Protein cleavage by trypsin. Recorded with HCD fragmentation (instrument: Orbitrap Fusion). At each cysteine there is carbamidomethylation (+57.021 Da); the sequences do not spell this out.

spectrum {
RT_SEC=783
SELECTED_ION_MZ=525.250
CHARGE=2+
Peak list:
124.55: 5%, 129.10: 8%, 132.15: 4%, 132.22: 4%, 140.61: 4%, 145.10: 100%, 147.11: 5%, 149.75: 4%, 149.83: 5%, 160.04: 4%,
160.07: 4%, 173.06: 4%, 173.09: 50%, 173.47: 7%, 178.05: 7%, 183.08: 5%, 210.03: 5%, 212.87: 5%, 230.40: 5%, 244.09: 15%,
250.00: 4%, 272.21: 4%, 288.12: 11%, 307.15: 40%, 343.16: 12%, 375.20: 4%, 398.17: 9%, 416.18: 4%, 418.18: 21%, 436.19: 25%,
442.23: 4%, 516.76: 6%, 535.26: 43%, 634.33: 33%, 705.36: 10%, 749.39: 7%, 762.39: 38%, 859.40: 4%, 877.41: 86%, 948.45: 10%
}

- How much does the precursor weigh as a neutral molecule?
  The value is 1048.485 Da, the product of (m/z − 1.00728) and 2.

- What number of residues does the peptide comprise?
  The peptide has 10 residues.

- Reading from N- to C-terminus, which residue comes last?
  Lysine [K].

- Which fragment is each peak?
  y1 +K: 147.11
y2 +C: 307.15
y3 +E: 436.19
y4 +V: 535.26
y5 +V: 634.33
y6 +A: 705.36
y7 +G: 762.39
y8 +D: 877.41
y9 +A: 948.45
b2 +TA: 173.09
b3 +D: 288.12
b5 +GA: 416.18
y1-H2O: 129.10
y3-H2O: 418.18
y8-H2O: 859.40
b5-H2O: 398.17
a2: 145.10
internal-DG: 173.06
internal-ADG: 244.09
internal-DGAV: 343.16

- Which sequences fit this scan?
  TADGAVVECK
Est. probability: 0.99
Runners-up: none close

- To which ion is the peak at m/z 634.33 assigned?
  The ion y5 gives the peak at m/z 634.33; it corresponds to the last 5 residues (VVECK), charge 1+.

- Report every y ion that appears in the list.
  y1, y2, y3, y4, y5, y6, y7, y8 and y9.

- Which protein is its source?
  Putative beta-lactamase-inhibitor-like PepSY-like domain-containing protein (KsCSTR_11970, Q1PYA3, Kuenenia stuttgartiensis), residues 99 to 108.